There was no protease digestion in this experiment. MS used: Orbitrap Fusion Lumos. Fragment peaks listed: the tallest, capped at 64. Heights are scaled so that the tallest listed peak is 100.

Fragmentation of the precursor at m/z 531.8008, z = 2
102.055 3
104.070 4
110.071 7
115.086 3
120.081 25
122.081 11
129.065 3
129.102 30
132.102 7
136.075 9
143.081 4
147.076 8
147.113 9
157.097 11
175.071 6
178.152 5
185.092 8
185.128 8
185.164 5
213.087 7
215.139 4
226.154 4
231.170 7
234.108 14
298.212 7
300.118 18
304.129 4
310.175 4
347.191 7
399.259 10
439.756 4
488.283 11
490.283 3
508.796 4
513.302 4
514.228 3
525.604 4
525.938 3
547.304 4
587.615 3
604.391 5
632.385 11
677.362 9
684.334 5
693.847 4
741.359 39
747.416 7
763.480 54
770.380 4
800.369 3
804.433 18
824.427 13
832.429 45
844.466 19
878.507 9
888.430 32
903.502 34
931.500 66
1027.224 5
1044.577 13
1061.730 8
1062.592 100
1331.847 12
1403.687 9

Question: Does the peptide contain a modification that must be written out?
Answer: None.

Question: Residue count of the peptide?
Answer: The peptide has 10 residues.

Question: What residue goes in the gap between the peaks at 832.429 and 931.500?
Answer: It works out to 99.071, which fits valine (V) (residue mass 99.068).

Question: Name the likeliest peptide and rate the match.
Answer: SPDPHKGLVL (confidence 0.99)

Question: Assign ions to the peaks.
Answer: p (1062.592), b9 (931.500), y7 (763.480), b8 (832.429), a9 (903.502), b3 (300.118), a8 (804.433), int. PHKGLV (632.385), a2 (157.097), y9++ (488.283), y8 (878.507), b2 (185.092), y2 (231.170), y1 (132.102), imm H (110.071), y8++ (439.756)